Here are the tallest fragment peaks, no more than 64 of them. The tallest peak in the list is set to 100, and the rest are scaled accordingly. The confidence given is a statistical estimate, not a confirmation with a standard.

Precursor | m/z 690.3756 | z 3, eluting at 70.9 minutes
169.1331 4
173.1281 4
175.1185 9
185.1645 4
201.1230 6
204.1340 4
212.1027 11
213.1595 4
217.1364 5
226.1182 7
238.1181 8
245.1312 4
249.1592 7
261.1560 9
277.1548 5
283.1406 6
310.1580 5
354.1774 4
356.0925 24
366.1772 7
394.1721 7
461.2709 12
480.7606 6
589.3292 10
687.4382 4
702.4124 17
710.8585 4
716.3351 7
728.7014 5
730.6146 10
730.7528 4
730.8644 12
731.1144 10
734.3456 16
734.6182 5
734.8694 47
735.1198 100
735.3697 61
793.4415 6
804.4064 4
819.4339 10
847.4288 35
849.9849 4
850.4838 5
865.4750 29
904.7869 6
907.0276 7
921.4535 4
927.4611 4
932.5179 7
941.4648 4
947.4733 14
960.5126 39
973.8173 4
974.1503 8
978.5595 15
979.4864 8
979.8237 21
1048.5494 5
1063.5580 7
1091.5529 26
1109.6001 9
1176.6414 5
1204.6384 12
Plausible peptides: {"RPYTESILMLYLQSLNK": 0.99}
Mods: none
Formula: C94H153N23O27S
Calculated mass: 2068.1027 Da
Share of listed intensity explained: 35%
Cleavages seen: 9 of 16
Assigned peaks: 261.1560 [y2], 461.2709 [y4], 480.7606 [b8++], 589.3292 [y5], 702.4124 [y6], 716.3351 [b6-H2O], 734.3456 [b6], 819.4339 [a7], 847.4288 [b7], 865.4750 [y7], 932.5179 [a8], 960.5126 [b8], 978.5595 [y8], 1063.5580 [a9], 1091.5529 [b9], 1109.6001 [y9], 1176.6414 [a10], 1204.6384 [b10]

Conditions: Sample: Drosophila melanogaster. Conditions of this sample: material: ovary; genotype: transgenic Zucchini-TurboID; treatment: bait: Zucchini-TurboID; extract: streptavidin-enriched biotinylated peptides. Protein cleavage by trypsin. The mass spectrometer used was Orbitrap Eclipse, with HCD as the fragmentation method.